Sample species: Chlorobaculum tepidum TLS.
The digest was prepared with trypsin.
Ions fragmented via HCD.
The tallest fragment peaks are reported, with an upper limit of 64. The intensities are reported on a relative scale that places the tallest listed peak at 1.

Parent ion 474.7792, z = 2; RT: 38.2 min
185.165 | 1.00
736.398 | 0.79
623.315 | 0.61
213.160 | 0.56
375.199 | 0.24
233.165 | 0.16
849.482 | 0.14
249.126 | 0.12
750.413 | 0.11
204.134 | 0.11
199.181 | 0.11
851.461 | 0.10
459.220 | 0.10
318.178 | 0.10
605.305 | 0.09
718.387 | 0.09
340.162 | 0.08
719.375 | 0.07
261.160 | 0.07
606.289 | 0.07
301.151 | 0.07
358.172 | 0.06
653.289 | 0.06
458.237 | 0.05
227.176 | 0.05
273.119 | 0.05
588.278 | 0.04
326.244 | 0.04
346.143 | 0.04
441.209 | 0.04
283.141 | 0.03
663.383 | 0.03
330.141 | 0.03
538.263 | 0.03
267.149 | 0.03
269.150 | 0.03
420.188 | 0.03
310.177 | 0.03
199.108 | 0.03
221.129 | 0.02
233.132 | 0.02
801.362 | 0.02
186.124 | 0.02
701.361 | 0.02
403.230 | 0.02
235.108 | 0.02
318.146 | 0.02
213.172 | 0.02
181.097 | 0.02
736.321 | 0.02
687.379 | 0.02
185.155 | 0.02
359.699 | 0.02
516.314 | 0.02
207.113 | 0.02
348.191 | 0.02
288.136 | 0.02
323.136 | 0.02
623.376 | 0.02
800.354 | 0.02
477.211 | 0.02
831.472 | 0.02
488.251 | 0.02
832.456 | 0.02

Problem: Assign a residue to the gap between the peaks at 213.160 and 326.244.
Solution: Difference 113.084, in line with leucine or isoleucine (L/I) (residue mass 113.084).

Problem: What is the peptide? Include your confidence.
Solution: VLLFTGNGK [0.99]

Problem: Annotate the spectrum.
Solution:
185.17	a2
736.40	y7
623.32	y6
213.16	b2
375.20	y4
233.17	internal-LF-CO
849.48	y8
249.13	internal-FT
204.13	y2
199.18	internal-LL-CO
459.22	y5-NH3
318.18	y3
605.31	y6-H2O
718.39	y7-H2O
719.38	y7-NH3
261.16	internal-LF
606.29	y6-NH3
301.15	y3-NH3
358.17	y4-NH3
458.24	y5-H2O
227.18	internal-LL
273.12	internal-TGN
326.24	b3
330.14	internal-TGNG
420.19	internal-FTGN
221.13	internal-FT-CO
186.12	y2-H2O
359.70	y7-H2O^2
831.47	y8-H2O
832.46	y8-NH3